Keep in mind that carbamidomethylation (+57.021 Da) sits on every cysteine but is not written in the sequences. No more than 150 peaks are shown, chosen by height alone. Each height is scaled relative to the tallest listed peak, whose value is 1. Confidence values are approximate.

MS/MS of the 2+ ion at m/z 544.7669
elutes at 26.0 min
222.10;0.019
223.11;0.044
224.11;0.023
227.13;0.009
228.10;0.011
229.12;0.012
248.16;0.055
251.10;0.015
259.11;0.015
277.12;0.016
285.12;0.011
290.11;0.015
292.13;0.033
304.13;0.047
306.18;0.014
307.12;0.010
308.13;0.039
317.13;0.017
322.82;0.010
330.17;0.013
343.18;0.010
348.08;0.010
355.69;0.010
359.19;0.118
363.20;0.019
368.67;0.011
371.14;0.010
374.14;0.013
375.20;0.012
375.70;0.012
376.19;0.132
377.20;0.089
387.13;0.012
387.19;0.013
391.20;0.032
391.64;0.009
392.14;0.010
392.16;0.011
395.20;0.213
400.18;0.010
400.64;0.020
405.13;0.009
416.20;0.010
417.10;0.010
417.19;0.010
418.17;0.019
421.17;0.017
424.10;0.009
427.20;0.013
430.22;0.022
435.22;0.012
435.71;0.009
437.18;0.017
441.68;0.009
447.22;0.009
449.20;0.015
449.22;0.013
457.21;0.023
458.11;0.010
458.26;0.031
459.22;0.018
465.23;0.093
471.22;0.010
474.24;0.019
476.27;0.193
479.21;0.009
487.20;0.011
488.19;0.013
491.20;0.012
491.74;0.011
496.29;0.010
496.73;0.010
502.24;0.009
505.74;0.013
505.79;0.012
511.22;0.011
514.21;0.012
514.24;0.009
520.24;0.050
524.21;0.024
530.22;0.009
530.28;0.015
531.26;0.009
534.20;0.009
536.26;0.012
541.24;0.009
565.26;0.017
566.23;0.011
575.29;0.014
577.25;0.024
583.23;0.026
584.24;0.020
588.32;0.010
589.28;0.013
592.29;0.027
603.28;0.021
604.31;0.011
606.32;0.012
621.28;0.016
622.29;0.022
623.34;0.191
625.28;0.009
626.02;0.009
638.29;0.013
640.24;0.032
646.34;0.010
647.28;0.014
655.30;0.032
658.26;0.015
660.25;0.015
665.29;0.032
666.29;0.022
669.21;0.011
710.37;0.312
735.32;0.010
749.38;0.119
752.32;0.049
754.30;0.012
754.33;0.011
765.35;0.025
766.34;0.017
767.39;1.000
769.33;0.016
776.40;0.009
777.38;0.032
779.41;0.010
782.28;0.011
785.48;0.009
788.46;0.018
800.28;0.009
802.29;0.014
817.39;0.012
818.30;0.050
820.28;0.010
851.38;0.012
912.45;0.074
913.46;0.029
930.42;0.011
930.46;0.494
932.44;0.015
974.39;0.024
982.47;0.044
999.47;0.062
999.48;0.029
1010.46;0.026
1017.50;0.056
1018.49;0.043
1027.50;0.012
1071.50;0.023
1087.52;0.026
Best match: ASYGSFVETK, probability 0.99
Elemental formula: C49H73N11O17
Error: +0.6 ppm
Backbone bonds with an ion: 7 of 9
Order not shown by the fragments: V7-E8, T9-K10
Fragment ions:
y7: 767.39
y8: 930.46
y6: 710.37
y4: 476.27
y5: 623.34
y7-H2O: 749.38
y3-H2O: 359.19
y8-H2O: 912.45
y9-H2O: 999.47
y9: 1017.50
y2: 248.16
b3-H2O: 304.13
internal-SYG: 308.13
internal-GSF: 292.13
internal-GSFV: 391.20
y4-H2O: 458.26
y8-H2O isotope: 913.46
internal-VET: 330.17
y5-NH3: 606.32
y6^2+: 355.69

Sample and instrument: The origin of the sample is Caulobacter vibrioides NA1000. Experimental condition: strain: NA1000; material: whole cells. Protease: trypsin. These spectra were measured on timsTOF Pro.